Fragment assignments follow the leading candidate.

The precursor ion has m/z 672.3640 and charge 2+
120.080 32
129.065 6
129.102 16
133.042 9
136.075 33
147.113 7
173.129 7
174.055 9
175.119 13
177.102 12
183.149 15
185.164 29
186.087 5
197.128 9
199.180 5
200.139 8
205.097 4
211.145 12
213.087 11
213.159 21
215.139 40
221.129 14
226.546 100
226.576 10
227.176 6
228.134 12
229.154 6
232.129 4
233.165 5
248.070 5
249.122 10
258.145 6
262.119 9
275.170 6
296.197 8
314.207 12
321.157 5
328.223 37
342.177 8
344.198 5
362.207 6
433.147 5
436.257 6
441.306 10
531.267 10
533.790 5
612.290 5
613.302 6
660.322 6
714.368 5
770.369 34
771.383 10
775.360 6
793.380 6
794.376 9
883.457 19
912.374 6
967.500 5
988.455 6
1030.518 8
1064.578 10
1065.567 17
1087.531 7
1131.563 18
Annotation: 147.11 [y1 +K], 275.17 [y2 +Q], 612.29 [y5 +SSY], 770.37 [y7 +GT], 883.46 [y8 +L], 1030.52 [y9 +F], 1131.56 [y10 +T], 213.16 [b2 +VL], 314.21 [b3 +T], 129.10 [y1-H2O], 258.15 [y2-NH3], 296.20 [b3-H2O], 185.16 [a2], 344.20 [int. LTF-H2O], 362.21 [int. LTF], 120.08 [F immonium], 136.08 [Y immonium]
Proposed peptide: VLTFLGTSSYQK
Posterior probability: 99%
Mods: none | Chemical formula: C62H98N14O19 | Monoisotopic mass: 1342.7133 Da | Backbone bonds with an ion: 7 of 11 | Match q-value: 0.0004 | Protein: CRISPR-associated protein, Csx2 family (Ferpe_1541, H9UDL5) | Protein positions: 4-15 | Species: Fervidobacterium pennivorans | Observed mass: 1342.713 Da | Order not shown by the fragments: V1-L2, G6-T7, S8-Y10

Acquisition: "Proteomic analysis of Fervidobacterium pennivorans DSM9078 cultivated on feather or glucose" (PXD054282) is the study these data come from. This one is from Fervidobacterium pennivorans DSM 9078. For digestion, trypsin was used. Run on Orbitrap Exploris 480.